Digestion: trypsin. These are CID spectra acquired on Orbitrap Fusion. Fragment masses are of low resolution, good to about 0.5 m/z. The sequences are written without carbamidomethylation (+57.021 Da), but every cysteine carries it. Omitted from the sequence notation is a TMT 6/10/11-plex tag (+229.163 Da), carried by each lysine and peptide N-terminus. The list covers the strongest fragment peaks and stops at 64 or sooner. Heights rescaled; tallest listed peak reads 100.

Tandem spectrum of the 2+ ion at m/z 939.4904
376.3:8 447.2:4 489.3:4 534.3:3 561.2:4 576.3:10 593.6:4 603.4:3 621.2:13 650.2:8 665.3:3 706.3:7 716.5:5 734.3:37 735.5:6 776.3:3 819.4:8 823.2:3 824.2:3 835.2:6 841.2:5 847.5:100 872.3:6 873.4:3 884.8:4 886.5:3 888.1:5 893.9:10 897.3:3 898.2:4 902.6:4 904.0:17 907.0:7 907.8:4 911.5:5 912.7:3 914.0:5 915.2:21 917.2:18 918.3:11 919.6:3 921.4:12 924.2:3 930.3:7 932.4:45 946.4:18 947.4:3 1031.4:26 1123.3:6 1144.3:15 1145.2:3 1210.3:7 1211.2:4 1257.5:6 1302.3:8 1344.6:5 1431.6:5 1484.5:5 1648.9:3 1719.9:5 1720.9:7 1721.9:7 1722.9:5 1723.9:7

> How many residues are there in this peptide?
Peptide length = 15 residues.

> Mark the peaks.
665.3 is y(5)+; 932.4 is y(8)+; 1031.4 is y(9)+; 1344.6 is y(12)+; 1431.6 is y(13)+; 447.2 is b(2)+; 621.2 is b(4)+; 734.3 is b(5)+; 847.5 is b(6)+; 946.4 is b(7)+; 706.3 is a(5)+; 819.4 is a(6)+; 947.4 is b(7)+ iso1

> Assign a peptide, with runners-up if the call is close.
GCSSLLVPGLTCTQR
Confidence: 99%

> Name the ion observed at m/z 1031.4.
That peak, m/z 1031.4, is y(9)+: the last 9 residues (VPGLTCTQR), charge 1+.

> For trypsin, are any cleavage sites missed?
Zero missed sites.

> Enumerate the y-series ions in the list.
y5, y8, y9, y12 and y13.

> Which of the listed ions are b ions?
b2, b4, b5, b6 and b7.